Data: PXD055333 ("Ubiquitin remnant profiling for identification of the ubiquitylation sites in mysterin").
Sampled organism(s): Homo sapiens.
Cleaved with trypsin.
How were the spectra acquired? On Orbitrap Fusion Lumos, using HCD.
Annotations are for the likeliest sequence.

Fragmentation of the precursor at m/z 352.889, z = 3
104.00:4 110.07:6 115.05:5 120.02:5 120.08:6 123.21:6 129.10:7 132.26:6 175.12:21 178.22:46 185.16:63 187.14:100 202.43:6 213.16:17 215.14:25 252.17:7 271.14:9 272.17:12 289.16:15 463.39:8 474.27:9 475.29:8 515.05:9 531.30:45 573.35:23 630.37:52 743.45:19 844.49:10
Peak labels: y1 +R 175.12, y2 +N 289.16, y3 +K(+114.04) 531.30, y4 +V 630.37, y5 +L 743.45, y6 +T 844.49, b2 +VI 213.16, a2 185.16, internal-IT-CO 187.14, internal-IT 215.14
Best candidate: VITLVK(+114.04)NR (0.99)
Modifications: a diglycine remnant of ubiquitin on K6
Calculated mass: 1055.6451 Da
Share of listed intensity explained: 67%
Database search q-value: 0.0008
Neutral mass: 1055.645 Da